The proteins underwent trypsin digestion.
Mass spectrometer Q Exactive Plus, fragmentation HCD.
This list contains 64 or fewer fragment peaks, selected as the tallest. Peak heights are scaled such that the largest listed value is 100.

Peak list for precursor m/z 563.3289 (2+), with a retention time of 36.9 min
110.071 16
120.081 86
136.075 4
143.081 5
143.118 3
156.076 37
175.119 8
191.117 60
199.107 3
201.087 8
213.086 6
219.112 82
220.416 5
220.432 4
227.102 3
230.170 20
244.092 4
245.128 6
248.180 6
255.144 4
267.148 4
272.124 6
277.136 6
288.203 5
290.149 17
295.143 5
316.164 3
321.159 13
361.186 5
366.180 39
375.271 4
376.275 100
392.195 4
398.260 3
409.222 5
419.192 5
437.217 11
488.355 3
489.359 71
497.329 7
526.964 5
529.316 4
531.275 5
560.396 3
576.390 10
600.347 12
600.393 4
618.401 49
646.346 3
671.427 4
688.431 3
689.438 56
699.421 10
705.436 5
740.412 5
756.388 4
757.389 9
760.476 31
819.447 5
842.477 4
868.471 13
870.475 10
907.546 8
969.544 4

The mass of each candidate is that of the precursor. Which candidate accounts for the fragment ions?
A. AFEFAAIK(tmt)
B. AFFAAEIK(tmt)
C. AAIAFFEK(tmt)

B fits best.

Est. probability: 99%
Peak labels: 376.275 -> y1+, 120.081 -> imm F, 219.112 -> b2+, 489.359 -> y2+, 191.117 -> a2+, 689.438 -> y4+, 618.401 -> y3+, 366.180 -> b3+, 760.476 -> y5+, 230.170 -> intact tag, 290.149 -> internal-FAA, 437.217 -> b4+, 201.087 -> internal-AE, 907.546 -> y6+, 272.124 -> internal-AAE, 143.081 -> internal-AA, 295.143 -> internal-FF, 419.192 -> internal-FAAE, 409.222 -> a4+, 600.393 -> y3-H2O+, 267.148 -> internal-FF-CO, 671.427 -> y4-H2O+